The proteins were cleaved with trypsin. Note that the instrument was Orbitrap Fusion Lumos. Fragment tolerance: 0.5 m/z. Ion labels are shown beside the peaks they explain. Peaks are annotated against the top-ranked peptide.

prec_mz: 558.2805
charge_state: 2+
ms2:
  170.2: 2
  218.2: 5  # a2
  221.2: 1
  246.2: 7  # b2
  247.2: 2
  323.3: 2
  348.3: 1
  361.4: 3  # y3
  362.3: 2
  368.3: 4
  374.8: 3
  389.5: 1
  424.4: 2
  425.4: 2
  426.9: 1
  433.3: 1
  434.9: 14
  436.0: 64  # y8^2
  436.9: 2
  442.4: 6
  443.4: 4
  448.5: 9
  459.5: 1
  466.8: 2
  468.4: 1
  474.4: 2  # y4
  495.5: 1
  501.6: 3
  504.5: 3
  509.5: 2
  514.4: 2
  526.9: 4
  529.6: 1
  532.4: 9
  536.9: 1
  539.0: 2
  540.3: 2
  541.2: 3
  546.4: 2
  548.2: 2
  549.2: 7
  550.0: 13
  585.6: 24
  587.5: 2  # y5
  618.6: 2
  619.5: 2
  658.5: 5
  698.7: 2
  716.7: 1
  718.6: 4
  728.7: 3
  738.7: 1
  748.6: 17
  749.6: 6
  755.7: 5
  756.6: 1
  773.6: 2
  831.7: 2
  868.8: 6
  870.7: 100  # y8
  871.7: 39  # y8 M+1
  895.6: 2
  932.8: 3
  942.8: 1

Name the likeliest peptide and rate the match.
NMPGELLGER (0.98)

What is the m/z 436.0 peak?
m/z 436.0 corresponds to y8^2, i.e. the last 8 residues (PGELLGER), charge 2+.

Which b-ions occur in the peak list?
b2.